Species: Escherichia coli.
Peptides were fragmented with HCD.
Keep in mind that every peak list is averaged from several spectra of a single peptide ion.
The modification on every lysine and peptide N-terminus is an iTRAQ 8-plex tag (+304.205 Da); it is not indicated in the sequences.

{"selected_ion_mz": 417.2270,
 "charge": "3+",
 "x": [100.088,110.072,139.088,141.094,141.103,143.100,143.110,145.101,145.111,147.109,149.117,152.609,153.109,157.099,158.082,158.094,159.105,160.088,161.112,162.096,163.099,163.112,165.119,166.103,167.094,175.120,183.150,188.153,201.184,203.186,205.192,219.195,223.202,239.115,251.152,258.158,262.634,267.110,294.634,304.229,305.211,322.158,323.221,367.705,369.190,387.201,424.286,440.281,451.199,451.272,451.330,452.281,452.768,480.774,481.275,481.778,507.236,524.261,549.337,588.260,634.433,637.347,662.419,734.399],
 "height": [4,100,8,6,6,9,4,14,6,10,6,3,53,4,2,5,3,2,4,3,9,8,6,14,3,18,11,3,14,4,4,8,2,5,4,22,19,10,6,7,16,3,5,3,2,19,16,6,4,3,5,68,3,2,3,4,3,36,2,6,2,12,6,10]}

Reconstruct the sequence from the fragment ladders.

The neutral mass calculated from the precursor m/z 417.2270 and charge 3+ is 1248.659 Da.

From the C-terminus, the y series, with water plus one proton (19.018) as its origin:
y1 175.120: +156.102 = R
y2 322.158: +147.038 = M(+15.99)
y3 451.199: +129.041 = E
y4 588.260: +137.061 = H
Difference between MH+ and the last y ion: 661.41 = an unread stretch

b ladder as read from the N-terminus, with a proton (1.007) as the base:
b1 452.281: +451.274 = F with the terminal +304.21
b2 549.337: +97.056 = P
b3 662.419: +113.082 = L/I

FPLHEM[+15.9949]R, calculated mass 1248.659 Da, is the peptide that was matched. Caveat: nothing in these steps tells L from I.

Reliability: almost certain
Fragment ions: {"y1": 175.120, "y2": 322.158, "y3": 451.199, "y4": 588.260, "y4 2+": 294.634, "b1": 452.281, "b2": 549.337, "b3": 662.419, "y1-NH3": 158.094, "y2-CH4SO": 258.158, "y3-CH4SO": 387.201, "y4-CH4SO": 524.261, "y4-CH4SO 2+": 262.634, "y5-CH4SO": 637.347, "y6-CH4SO": 734.399, "a1": 424.286, "a3": 634.433, "imm H": 110.072, "cleaved tag": 305.211}